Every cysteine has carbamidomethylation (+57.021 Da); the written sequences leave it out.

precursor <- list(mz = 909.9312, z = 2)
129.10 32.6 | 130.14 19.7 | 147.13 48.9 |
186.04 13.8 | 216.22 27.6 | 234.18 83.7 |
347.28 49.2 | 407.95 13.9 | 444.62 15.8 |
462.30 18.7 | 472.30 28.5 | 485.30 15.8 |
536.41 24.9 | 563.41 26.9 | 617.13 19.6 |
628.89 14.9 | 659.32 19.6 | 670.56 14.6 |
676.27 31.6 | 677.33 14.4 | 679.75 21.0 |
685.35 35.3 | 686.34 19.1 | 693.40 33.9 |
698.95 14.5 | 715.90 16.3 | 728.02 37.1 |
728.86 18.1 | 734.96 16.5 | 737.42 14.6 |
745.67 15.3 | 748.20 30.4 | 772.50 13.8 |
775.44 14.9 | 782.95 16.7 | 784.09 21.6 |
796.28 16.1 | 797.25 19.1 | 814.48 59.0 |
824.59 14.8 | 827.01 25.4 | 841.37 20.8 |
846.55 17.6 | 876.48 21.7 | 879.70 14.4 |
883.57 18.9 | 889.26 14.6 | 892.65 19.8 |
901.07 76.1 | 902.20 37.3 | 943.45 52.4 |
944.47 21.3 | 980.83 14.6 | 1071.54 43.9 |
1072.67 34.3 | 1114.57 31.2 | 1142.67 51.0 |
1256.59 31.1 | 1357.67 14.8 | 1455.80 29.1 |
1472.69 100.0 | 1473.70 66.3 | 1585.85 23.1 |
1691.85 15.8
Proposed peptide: RQAEEAEEQANTN[Deamidated]LSK
Certainty: high, 99%
Theoretical neutral mass: 1817.8391 Da
Precursor error: +4.8 ppm
Backbone bonds with an ion: 11 of 15
Order not shown by the fragments: R1-E4, E5-A6
Fragment ions:
1472.69 → b13+
234.18 → y2+
901.07 → p-H2O++
1473.70 → b13+ iso1
814.48 → b7+
943.45 → b8+
1142.67 → b10+
347.28 → y3+
147.13 → y1+
1071.54 → b9+
685.35 → b6+
1072.67 → b9+ iso1
129.10 → a1+ or y1-H2O+
1256.59 → b11+
472.30 → b8++
216.22 → y2-H2O+
563.41 → y5+
536.41 → b9++
1585.85 → b14+
876.48 → y8+
944.47 → b8+ iso1
797.25 → b7-NH3+
686.34 → b6+ iso1
462.30 → y4+
796.28 → b7-H2O+
485.30 → b4+
628.89 → b11++
1357.67 → b12+

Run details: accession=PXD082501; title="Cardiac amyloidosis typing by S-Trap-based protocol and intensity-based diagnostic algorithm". This sample is of Homo sapiens origin. The sample: material: endomyocardial biopsy, amyloid-rich microdissected area; clinical group: cardiac amyloidosis; extract: S-Trap tryptic digest. The digest was prepared with trypsin. The measurements used Orbitrap Fusion as the mass spectrometer and HCD for fragmentation. MS2 resolution: low (0.5 m/z tolerance).